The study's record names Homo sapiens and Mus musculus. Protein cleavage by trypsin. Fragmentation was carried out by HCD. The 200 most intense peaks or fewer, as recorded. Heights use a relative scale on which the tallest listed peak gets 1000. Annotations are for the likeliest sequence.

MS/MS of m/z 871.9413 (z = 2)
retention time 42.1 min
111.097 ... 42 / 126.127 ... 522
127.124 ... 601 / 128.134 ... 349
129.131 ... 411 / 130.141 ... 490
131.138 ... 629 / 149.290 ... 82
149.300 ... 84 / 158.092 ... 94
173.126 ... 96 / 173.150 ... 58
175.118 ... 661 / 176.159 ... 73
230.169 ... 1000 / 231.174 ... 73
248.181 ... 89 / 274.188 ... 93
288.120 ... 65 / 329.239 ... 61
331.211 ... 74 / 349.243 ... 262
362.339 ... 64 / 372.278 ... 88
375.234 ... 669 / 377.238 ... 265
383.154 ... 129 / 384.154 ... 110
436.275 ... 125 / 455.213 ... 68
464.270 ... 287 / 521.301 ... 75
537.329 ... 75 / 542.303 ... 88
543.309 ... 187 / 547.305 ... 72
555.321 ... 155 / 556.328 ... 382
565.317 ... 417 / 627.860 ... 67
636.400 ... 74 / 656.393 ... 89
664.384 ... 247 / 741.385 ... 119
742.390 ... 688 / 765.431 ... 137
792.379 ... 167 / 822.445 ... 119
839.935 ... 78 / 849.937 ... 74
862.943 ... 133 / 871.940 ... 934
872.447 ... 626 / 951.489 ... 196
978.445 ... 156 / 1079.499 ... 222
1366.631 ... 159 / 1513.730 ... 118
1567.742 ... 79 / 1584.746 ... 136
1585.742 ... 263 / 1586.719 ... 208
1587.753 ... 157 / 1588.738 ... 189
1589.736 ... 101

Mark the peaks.
reporter ion: 126.13
reporter ion: 127.12
reporter ion: 128.13
reporter ion: 129.13
reporter ion: 130.14
reporter ion: 131.14
y1-NH3: 158.09
y1: 175.12
whole tag: 230.17
whole tag M+1: 231.17
y2: 274.19
TGE internal: 288.12
a1: 349.24
y3: 375.23
b1: 377.24
a2: 436.28
b2: 464.27
b3-H2O: 547.31
b3: 565.32
b4: 664.38
b5: 765.43
y8: 792.38
b6: 822.45
parent-H2O++: 862.94
parent++: 871.94
parent++ M+1: 872.45
b7: 951.49
y10: 978.45
y11: 1079.50
y14: 1366.63

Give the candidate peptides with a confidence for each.
[TMT6plex]-FSTVTGESGSADTVR
ID confidence: confident, 99%
Alternative assignments: none

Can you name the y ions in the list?
y1, y2, y3, y8, y10, y11 and y14.

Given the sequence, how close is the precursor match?
The theoretical value, m/z 871.9416, yields a relative error of -0.3 ppm.

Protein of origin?
Catalase (Cat, P24270, Mus musculus), residues 113 to 127.